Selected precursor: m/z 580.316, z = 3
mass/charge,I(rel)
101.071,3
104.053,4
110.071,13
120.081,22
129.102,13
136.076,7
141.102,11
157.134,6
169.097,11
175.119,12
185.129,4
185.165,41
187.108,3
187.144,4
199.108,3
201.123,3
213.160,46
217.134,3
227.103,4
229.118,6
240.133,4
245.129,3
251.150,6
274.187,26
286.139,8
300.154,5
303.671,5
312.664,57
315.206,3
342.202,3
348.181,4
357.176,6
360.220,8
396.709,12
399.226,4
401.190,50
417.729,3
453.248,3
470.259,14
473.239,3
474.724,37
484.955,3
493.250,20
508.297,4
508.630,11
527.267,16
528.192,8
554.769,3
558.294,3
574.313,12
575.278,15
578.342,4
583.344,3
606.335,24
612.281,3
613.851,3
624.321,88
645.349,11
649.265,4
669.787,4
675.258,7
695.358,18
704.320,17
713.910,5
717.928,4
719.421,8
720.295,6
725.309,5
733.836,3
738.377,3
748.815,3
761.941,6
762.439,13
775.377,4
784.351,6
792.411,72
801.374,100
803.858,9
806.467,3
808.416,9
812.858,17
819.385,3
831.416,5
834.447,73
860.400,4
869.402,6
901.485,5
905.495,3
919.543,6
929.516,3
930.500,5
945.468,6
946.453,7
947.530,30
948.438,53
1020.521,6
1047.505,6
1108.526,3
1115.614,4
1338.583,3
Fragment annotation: Imm-Q 101.071; Imm-H 110.071; int PA-CO 141.102; int PA 169.097; y1 175.119; int LD-CO 201.123; int LD 229.118; b2 251.150; b5++ 303.671; y6++ 312.664; int LLD 342.202; y7++ 348.181; y8++ 396.709; b7++ 417.729; y9++ 453.248; int QLLD 470.259; b4 493.250; y5 527.267; precursor-H2O+++ 574.313; a5 578.342; b5 606.335; y6 624.321; y7 695.358; b6 719.421; y8-NH3 775.377; y8 792.411; b7 834.447; y9 905.495; b8-H2O 929.516; b8-NH3 930.500; b8 947.530; y10 1020.521; b10 1115.614
ID: HLNQLLDLPAPGGTHR
ID confidence: secure, 99%
Competing matches: none in contention
PTMs: none; Calculated monoisotopic mass: 1737.9275 Da; Share of listed intensity explained: 44%; Cleavages seen: 10 of 15; From protein: Trypsin-like protein serine protease typically periplasmic contain C-terminal PDZ domain-like protein (Amuc_0670, B2UPX2); Taxon: Akkermansia muciniphila; Order taken from the database: H1-L2, N3-Q4, G12-H15

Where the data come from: Origin (species): Akkermansia muciniphila ATCC BAA-835. Sample details: strain: MucT (ATCC BAA-835); material: cells; medium: basal medium; treatment: vehicle control; time: 12 h. The digesting enzyme was trypsin. The spectra come from Orbitrap Exploris 480, and fragmentation was by HCD.